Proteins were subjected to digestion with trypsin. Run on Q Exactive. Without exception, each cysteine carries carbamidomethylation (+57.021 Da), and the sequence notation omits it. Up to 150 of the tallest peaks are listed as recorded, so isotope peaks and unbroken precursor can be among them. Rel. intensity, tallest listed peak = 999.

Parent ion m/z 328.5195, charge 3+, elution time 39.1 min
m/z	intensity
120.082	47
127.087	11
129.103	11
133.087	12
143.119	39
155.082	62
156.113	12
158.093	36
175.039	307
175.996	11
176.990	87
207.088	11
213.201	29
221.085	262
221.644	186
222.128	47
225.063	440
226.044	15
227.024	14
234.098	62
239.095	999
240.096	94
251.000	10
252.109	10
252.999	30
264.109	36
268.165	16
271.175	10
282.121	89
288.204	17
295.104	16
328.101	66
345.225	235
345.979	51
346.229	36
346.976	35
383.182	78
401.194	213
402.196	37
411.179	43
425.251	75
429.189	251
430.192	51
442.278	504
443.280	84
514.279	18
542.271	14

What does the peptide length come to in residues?
It has 9 residues.

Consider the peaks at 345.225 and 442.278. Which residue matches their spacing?
The match is proline (P): gap 97.053, residue mass 97.053.

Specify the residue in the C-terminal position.
Arginine, R.

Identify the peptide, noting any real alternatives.
HSGFIPGIR
Posterior probability: 0.99

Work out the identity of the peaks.
442.278: y4
429.189: b4
345.225: y3
401.194: a4
221.644: y4^2
282.121: b3
443.280: y4 M+1
425.251: y4-NH3
430.192: b4 M+1
120.082: imm F
411.179: b4-H2O
402.196: a4 M+1
346.229: y3 M+1
264.109: b3-H2O
158.093: y1-NH3
514.279: a5
288.204: y2
268.165: int IPG
542.271: b5
207.088: b2-H2O
271.175: y2-NH3

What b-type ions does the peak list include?
b3, b4 and b5.

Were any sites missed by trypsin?
Zero.